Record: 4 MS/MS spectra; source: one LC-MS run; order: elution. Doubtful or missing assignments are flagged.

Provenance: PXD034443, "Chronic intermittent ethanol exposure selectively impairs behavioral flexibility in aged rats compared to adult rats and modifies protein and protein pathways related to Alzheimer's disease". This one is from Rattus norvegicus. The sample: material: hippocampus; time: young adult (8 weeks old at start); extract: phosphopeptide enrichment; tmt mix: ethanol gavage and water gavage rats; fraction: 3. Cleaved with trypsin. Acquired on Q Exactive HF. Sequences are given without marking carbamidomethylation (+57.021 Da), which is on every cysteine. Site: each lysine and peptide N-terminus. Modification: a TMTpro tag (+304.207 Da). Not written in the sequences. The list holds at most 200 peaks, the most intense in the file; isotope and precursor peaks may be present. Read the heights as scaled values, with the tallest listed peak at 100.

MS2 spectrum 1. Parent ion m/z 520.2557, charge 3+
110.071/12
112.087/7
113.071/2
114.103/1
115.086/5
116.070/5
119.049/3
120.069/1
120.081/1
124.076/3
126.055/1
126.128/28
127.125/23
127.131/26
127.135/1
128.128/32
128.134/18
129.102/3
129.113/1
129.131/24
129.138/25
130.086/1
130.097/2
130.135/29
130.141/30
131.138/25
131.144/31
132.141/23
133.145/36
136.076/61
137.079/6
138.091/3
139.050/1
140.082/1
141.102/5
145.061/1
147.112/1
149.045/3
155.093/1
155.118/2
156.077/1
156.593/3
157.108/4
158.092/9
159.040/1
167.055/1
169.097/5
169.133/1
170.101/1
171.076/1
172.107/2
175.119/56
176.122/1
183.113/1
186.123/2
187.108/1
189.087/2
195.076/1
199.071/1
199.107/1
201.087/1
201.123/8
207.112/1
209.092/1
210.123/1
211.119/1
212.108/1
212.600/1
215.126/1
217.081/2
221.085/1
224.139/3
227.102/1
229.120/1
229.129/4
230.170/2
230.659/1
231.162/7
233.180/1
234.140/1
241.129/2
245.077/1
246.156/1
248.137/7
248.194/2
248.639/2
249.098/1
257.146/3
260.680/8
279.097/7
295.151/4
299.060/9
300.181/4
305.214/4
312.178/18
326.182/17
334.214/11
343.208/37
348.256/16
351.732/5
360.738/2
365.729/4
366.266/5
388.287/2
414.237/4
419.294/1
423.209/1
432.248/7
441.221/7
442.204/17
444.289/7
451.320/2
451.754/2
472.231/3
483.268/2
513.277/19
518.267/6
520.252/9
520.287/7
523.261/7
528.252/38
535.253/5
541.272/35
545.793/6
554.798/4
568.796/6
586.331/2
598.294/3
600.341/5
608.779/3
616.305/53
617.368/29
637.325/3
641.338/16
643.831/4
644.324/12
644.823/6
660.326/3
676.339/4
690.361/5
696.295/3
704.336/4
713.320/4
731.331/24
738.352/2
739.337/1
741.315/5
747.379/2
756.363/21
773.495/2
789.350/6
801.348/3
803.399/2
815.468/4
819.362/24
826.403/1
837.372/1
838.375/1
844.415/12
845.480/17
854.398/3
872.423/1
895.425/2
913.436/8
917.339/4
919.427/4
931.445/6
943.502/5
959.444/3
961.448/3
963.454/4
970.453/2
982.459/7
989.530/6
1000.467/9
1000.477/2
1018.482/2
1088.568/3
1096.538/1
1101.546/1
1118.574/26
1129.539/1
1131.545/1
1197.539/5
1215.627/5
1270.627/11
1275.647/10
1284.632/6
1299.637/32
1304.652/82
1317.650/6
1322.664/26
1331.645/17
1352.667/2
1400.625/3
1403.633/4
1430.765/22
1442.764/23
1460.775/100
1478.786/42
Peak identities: 175.119 -> y1, 246.156 -> y2, 343.208 -> y3, 172.107 -> y3^2+, 616.305 -> y6, 731.331 -> y7, 844.415 -> y8, 931.445 -> y9, 231.162 -> b1^2+, 472.231 -> b5^2+, 1000.477 -> b6, 608.779 -> b8^2+, 157.108 -> y1-H2O, 158.092 -> y1-NH3, 229.129 -> y2-NH3, 326.182 -> y3-NH3, 541.272 -> y5-H2O, 598.294 -> y6-H2O, 713.320 -> y7-H2O, 826.403 -> y8-H2O, 913.436 -> y9-H2O, 1000.467 -> y10-H3PO4, 617.368 -> b3-H3PO4, 365.729 -> b4-H3PO4^2+, 845.480 -> b5-H3PO4, 982.459 -> b6-H2O, 451.754 -> b6-H3PO4^2+, 989.530 -> b7-H3PO4, 535.253 -> b7-H2O^2+, 1118.574 -> b8-H3PO4, 1215.627 -> b9-H3PO4, 643.831 -> b10-H3PO4^2+, 520.252 -> p^3+, 112.087 -> R-NH3 immonium, 129.113 -> R immonium, 305.214 -> intact tag, 126.128 -> reporter, 127.125 -> reporter, 127.131 -> reporter, 127.135 -> reporter, 128.128 -> reporter, 128.134 -> reporter, 129.131 -> reporter, 129.138 -> reporter, 130.135 -> reporter, 130.141 -> reporter, 131.138 -> reporter, 131.144 -> reporter, 132.141 -> reporter, 133.145 -> reporter, 176.122 -> y1 13C
Candidates:
1. RS[+79.9663]SIDGSEPAR (toss-up, 55%)
2. RSS[+79.9663]IDGSEPAR (toss-up, 40%)
Organism: Rattus norvegicus; Observed mass: 1557.745 Da

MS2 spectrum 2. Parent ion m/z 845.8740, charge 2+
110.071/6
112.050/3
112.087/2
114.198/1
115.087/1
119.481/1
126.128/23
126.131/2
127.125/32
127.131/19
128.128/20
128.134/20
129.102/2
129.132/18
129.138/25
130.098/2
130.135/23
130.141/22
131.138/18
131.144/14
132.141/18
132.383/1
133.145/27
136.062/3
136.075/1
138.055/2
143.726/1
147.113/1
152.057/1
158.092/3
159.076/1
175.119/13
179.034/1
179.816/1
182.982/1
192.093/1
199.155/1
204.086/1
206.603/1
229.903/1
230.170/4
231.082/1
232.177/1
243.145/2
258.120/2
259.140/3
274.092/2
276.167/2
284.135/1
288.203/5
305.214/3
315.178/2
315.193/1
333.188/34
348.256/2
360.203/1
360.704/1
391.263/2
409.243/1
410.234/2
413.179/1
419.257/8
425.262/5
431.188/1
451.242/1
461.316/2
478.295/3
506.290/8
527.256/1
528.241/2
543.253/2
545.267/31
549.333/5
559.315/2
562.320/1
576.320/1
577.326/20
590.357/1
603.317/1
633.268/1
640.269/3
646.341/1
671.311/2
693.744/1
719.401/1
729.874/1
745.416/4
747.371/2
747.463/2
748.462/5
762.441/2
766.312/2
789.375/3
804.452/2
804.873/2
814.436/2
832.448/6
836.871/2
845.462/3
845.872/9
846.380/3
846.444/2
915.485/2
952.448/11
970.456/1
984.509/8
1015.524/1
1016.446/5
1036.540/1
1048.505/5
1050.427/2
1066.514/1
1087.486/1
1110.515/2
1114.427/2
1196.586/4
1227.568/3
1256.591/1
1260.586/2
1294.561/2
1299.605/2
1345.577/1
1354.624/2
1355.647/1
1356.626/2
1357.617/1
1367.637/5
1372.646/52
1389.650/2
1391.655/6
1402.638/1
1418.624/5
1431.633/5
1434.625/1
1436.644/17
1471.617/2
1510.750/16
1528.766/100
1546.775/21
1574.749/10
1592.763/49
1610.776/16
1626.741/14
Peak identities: 175.119 -> y1, 276.167 -> y2, 333.188 -> y3, 545.267 -> y5, 1114.427 -> y10, 419.257 -> b1, 506.290 -> b2, 577.326 -> b3, 745.416 -> b5, 832.448 -> b6, 158.092 -> y1-NH3, 259.140 -> y2-NH3, 315.178 -> y3-H2O, 431.188 -> y4-NH3, 527.256 -> y5-H2O, 528.241 -> y5-NH3, 1016.446 -> y10-H3PO4, 1050.427 -> y10-CH4SO, 1087.486 -> y11-H3PO4, 559.315 -> b3-H2O, 814.436 -> b6-H2O, 915.485 -> b7-CH4SO, 1048.505 -> b8-H3PO4, 1260.586 -> b10-H3PO4, 1294.561 -> b10-CH4SO, 391.263 -> a1, 478.295 -> a2, 549.333 -> a3, 804.452 -> a6, 836.871 -> p-H2O^2+, 845.872 -> p^2+, 112.087 -> R-NH3 immonium, 305.214 -> intact tag, 126.128 -> reporter, 126.131 -> reporter, 127.125 -> reporter, 127.131 -> reporter, 128.128 -> reporter, 128.134 -> reporter, 129.132 -> reporter, 129.138 -> reporter, 130.135 -> reporter, 130.141 -> reporter, 131.138 -> reporter, 131.144 -> reporter, 132.141 -> reporter, 133.145 -> reporter, 846.380 -> p^2+ 13C
Candidates:
1. NSAPASM[+15.9949]S[+79.9663]PDGTR (near certain, 98%)
PTMs: oxidation on M7 and phosphorylation on S8; Precursor mass error: -1.2 ppm; Explained intensity: 50%; Cleavages seen: 9 of 12; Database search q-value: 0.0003; Organism: Rattus norvegicus; Observed mass: 1689.733 Da; Residues the ladder does not order: P4-A5, M7-S8, P9-D10

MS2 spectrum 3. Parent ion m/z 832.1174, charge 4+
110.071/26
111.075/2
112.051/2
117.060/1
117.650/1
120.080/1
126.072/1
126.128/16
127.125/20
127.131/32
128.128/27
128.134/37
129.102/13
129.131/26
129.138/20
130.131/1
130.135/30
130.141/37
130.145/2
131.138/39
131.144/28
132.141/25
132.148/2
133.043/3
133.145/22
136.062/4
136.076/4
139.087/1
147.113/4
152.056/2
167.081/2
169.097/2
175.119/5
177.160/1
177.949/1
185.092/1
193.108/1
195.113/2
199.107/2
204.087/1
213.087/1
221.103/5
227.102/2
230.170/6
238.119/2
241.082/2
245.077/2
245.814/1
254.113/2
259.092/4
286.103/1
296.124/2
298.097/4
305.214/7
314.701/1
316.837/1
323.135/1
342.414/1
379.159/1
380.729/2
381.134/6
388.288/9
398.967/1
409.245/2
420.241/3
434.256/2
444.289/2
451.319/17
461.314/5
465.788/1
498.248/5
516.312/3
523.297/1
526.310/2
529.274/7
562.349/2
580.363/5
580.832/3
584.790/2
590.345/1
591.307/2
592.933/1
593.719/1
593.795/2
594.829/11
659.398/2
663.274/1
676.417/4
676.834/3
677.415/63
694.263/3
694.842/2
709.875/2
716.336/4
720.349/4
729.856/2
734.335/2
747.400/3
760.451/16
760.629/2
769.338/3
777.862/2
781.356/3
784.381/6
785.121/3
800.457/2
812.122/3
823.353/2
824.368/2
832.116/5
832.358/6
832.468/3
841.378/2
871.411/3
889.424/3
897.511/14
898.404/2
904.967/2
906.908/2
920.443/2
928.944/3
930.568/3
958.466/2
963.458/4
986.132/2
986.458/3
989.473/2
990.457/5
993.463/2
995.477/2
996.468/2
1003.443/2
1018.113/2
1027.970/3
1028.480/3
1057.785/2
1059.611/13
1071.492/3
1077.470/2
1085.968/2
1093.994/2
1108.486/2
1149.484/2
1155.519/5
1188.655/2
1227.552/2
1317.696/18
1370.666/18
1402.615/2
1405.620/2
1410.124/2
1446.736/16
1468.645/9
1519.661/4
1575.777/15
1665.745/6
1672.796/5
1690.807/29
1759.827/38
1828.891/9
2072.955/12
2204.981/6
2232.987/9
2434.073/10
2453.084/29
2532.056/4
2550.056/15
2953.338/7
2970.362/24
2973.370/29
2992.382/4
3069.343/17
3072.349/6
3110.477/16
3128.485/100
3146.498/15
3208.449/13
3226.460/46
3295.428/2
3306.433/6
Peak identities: 451.319 -> y1, 580.363 -> y2, 677.415 -> y3, 498.248 -> y5^2+, 1155.519 -> y6, 1468.645 -> y9, 461.314 -> b1, 409.245 -> b5^2+, 930.568 -> b6, 465.788 -> b6^2+, 1059.611 -> b7, 1188.655 -> b8, 594.829 -> b8^2+, 1317.696 -> b9, 1446.736 -> b10, 1575.777 -> b11, 1690.807 -> b12, 1085.968 -> b16^2+, 823.353 -> b18^3+, 562.349 -> y2-H2O, 659.398 -> y3-H2O, 760.451 -> y4-H3PO4, 380.729 -> y4-H3PO4^2+, 897.511 -> y5-H3PO4, 529.274 -> y6-H3PO4^2+, 593.795 -> y7-H3PO4^2+, 1370.666 -> y9-H3PO4, 769.338 -> y10-H3PO4^2+, 800.457 -> b5-NH3, 1672.796 -> b12-H2O, 1759.827 -> b13-H3PO4, 928.944 -> b14-H3PO4^2+, 2072.955 -> b16-H3PO4, 2232.987 -> b17-H3PO4, 832.116 -> p^4+, 167.081 -> PS-H2O internal, 185.092 -> PS internal, 199.107 -> PE-CO internal, 227.102 -> PE internal, 241.082 -> EE-H2O internal, 245.077 -> ED internal, 259.092 -> EE internal, 298.097 -> CH internal, 110.071 -> H immonium, 133.043 -> C(cam) immonium, 305.214 -> intact tag, 126.128 -> reporter, 127.125 -> reporter, 127.131 -> reporter, 128.128 -> reporter, 128.134 -> reporter, 129.131 -> reporter, 129.138 -> reporter, 130.131 -> reporter, 130.135 -> reporter, 130.141 -> reporter, 130.145 -> reporter, 131.138 -> reporter, 131.144 -> reporter, 132.141 -> reporter, 132.148 -> reporter, 133.145 -> reporter, 111.075 -> H immonium 13C
Candidates:
1. RPSTALEEEEEDS[+79.9663]PSECHT[+79.9663]PEK (near certain, 99%)
PTMs: phosphorylation on S13 and phosphorylation on T19; Precursor mass error: +0.4 ppm; Explained intensity: 56%; Cleavages seen: 16 of 21; Organism: Rattus norvegicus; Observed mass: 3324.440 Da; Residues the ladder does not order: P2-A5, P14-E16

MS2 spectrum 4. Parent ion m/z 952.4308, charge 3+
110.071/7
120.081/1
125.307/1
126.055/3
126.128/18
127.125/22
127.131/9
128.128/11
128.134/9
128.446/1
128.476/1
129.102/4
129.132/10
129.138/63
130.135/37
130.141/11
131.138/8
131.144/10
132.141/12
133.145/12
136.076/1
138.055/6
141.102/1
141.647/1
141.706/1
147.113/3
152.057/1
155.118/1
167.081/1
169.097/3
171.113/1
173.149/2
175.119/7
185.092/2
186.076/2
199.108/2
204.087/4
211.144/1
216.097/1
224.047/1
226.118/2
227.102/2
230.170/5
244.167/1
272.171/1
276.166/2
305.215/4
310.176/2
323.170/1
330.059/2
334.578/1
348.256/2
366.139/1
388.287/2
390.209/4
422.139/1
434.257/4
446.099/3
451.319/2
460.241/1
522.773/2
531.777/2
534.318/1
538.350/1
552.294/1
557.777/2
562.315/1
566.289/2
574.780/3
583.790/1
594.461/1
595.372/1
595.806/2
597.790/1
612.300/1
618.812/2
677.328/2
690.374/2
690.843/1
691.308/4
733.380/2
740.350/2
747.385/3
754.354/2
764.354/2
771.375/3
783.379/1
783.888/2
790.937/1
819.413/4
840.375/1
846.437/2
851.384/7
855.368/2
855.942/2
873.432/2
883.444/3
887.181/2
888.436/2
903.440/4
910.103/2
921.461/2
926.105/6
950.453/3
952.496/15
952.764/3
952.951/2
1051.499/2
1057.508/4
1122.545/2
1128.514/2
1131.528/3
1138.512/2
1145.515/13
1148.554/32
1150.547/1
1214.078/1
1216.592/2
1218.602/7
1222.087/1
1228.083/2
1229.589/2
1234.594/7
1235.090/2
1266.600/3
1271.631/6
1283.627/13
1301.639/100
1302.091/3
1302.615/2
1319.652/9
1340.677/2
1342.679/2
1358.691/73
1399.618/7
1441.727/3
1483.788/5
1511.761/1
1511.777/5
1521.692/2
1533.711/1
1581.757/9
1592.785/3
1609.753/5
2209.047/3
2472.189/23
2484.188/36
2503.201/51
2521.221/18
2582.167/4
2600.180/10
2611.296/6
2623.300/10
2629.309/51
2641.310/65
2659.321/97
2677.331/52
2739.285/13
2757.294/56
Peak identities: 175.119 -> y1, 276.166 -> y2, 390.209 -> y3, 764.354 -> y7, 851.384 -> y8, 950.453 -> y9, 1051.499 -> y10, 1148.554 -> y11, 574.780 -> y11^2+, 1358.691 -> y13, 434.257 -> b1, 562.315 -> b2, 690.374 -> b4, 819.413 -> b5, 1131.528 -> y11-NH3, 1340.677 -> y13-H2O, 1441.727 -> y14-H3PO4, 1521.692 -> y14-H2O, 888.436 -> b6-H3PO4, 522.773 -> b7-H3PO4^2+, 566.289 -> b8-H3PO4^2+, 1218.602 -> b9-H3PO4, 1399.618 -> b10-H3PO4, 1609.753 -> b12-H3PO4, 534.318 -> a2, 305.215 -> intact tag, 126.128 -> reporter, 127.125 -> reporter, 127.131 -> reporter, 128.128 -> reporter, 128.134 -> reporter, 129.132 -> reporter, 129.138 -> reporter, 130.135 -> reporter, 130.141 -> reporter, 131.138 -> reporter, 131.144 -> reporter, 132.141 -> reporter, 133.145 -> reporter
Candidates:
1. EQGAES[+79.9663]RSST[+79.9663]PLPTVSSSAENTR (likely, 65%)
2. EQGAESRS[+79.9663]ST[+79.9663]PLPTVSSSAENTR (long shot, 30%)
Organism: Rattus norvegicus; Observed mass: 2854.271 Da